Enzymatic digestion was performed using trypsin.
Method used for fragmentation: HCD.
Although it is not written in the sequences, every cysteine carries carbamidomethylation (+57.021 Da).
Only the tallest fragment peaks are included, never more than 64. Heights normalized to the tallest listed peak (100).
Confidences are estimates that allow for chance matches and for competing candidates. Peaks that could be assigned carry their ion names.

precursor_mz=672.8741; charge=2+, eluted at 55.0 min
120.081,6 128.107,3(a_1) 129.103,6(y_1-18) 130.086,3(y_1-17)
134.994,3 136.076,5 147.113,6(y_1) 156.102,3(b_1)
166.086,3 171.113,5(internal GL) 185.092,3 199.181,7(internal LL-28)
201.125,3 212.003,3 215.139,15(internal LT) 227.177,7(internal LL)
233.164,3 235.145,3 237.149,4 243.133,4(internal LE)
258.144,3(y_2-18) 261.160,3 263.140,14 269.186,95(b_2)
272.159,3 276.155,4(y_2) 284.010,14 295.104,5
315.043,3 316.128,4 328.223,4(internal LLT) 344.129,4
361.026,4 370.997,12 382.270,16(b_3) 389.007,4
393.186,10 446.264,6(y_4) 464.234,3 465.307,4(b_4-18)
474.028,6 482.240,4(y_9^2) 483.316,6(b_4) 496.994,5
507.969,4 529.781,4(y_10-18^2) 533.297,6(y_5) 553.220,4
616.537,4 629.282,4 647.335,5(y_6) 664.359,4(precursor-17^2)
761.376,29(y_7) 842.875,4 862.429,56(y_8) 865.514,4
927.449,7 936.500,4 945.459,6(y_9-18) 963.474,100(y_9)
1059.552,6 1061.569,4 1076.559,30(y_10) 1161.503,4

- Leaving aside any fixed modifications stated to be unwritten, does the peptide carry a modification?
  Yes, modified as follows: acetylation on the N-terminus.

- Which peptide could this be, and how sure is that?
  (ac)-LLLTTNNSGLEK
Estimated probability: 99%
Runners-up: nothing close

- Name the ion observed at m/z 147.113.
  The identity of the m/z 147.113 peak is y_1: the last residue (K), charge 1+.

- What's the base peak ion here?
  The peak at m/z 963.474 is y_9: the last 9 residues (TTNNSGLEK), charge 1+.

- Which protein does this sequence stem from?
  Solute carrier family 22 member 16 (SLC22A16, Q86VW1), residues 553 to 564.